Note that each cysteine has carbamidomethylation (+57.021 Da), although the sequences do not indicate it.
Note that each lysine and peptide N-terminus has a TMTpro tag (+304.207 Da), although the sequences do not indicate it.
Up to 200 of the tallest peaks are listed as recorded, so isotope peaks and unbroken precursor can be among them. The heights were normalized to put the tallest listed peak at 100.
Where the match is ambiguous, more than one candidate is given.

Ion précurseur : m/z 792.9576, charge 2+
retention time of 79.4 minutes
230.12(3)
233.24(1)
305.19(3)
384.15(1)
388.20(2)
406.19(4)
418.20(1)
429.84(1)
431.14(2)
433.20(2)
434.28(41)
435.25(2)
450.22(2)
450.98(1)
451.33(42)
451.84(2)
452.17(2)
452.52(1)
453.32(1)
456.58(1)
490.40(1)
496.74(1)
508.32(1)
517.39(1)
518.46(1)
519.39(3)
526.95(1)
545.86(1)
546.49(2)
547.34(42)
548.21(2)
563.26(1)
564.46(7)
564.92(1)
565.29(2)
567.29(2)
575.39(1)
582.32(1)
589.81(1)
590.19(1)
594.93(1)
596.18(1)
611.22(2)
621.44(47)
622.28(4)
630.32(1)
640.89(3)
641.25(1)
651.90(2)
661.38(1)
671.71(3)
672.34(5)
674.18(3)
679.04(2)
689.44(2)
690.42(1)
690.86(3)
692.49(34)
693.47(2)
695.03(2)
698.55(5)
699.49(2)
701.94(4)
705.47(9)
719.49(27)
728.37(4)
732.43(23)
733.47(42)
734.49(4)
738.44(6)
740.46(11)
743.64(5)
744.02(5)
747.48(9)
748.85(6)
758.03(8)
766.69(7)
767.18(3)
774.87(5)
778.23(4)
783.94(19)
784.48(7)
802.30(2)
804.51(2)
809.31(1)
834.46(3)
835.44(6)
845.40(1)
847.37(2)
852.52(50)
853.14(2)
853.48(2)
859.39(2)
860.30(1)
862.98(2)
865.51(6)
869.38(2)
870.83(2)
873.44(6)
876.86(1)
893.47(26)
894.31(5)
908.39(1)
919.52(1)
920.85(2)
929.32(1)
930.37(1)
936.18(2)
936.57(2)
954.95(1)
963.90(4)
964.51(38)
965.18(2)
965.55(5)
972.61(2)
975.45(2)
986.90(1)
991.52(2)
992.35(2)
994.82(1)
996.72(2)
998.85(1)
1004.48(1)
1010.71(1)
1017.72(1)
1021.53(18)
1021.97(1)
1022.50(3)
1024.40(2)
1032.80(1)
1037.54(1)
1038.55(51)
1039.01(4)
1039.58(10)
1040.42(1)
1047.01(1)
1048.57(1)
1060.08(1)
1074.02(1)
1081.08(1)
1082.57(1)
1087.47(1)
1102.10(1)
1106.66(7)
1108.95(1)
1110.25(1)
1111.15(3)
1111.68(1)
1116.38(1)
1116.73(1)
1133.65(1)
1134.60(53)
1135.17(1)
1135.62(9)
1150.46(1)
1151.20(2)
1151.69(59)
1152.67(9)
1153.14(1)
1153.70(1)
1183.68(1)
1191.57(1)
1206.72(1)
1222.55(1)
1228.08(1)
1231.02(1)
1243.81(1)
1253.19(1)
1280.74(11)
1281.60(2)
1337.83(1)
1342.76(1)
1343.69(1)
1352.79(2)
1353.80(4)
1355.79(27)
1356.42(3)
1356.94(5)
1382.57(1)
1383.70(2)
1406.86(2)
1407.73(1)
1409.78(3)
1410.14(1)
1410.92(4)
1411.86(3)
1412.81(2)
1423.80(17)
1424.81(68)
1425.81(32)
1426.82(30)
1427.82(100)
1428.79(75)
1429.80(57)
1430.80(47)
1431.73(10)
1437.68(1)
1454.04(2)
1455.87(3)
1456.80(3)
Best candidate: ELWCAGLK [99%]
Modifications: only the fixed ones
Molecular formula: C60[13C]14H119N13[15N]4O18S
Monoisotopic mass: 1583.8991 Da
Precursor error: +1.0 ppm
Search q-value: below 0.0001
Source protein: 2-C-methyl-D-erythritol 2,4-cyclodiphosphate synthase (ispF, A0A291QAC2)
Organism: Streptomyces formicae
Measured neutral mass: 1583.901 Da
Assigned peaks:
m/z 406.19: a1
m/z 434.28: b1
m/z 435.25: b1 isotope
m/z 451.33: y1
m/z 519.39: a2
m/z 547.34: b2
m/z 548.21: b2 isotope
m/z 564.46: y2
m/z 621.44: y3
m/z 622.28: y3 isotope
m/z 692.49: y4
m/z 693.47: y4 isotope
m/z 705.47: a3
m/z 733.47: b3
m/z 734.49: b3 isotope
m/z 783.94: p-18^2
m/z 834.46: y5-18
m/z 835.44: y5-17
m/z 852.52: y5
m/z 865.51: a4
m/z 893.47: b4
m/z 894.31: b4 isotope
m/z 964.51: b5
m/z 1021.53: b6
m/z 1038.55: y6
m/z 1106.66: a7
m/z 1134.60: b7
m/z 1151.69: y7
m/z 1152.67: y7 isotope

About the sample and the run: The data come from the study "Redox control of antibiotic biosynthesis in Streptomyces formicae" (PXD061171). The sample was prepared from Streptomyces formicae. Experimental condition: material: whole-cell biomass; medium: SFM agar; time: 5 days growth. Enzymatic digestion was performed using trypsin. Mass spectrometer Orbitrap Eclipse, fragmentation CID. Fragment m/z values are accurate only to about 0.5.